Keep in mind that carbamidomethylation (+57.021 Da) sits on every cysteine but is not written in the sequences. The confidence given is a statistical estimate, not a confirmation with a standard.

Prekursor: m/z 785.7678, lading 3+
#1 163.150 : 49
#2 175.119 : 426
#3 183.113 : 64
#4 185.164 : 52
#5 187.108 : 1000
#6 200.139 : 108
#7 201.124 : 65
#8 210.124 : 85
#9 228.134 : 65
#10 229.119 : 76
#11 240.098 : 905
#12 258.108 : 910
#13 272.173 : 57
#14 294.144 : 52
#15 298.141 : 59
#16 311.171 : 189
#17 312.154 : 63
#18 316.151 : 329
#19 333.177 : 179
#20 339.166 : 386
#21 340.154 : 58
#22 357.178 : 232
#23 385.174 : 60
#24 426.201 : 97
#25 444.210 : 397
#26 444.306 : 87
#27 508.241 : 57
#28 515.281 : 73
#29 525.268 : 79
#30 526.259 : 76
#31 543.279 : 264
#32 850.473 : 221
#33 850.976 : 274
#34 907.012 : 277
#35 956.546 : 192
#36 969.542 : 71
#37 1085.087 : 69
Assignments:
* 187.11 = b2
* 258.11 = int(EQ)
* 240.10 = int(EQ-H2O)
* 175.12 = y1
* 444.21 = b4
* 339.17 = int(VEQ-H2O)
* 316.15 = b3
* 907.01 = y16 2+
* 850.98 = y15 2+ isotope
* 543.28 = b5
* 357.18 = int(VEQ)
* 850.47 = y15 2+
* 956.55 = y17 2+
* 200.14 = int(QV-CO)
* 426.20 = b4-H2O
* 444.31 = y3
* 525.27 = b5-H2O
* 229.12 = int(VE)
* 515.28 = a5
* 969.54 = y8-NH3
* 1085.09 = y19 2+
* 201.12 = int(IS)
* 228.13 = int(QV)
* 183.11 = int(IS-H2O)
* 298.14 = b3-H2O
Best hit: SVEQVISEEAAIIGEKVELRR - 90%
Modified residues: none | Molecular formula: C101H175N29O35 | Bond coverage: 7 of 20

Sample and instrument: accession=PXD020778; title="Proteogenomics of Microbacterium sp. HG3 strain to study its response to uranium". Source organism: Microbacterium sp. Conditions of this sample: strain: HG3. Protease: trypsin. Run on Q Exactive HF.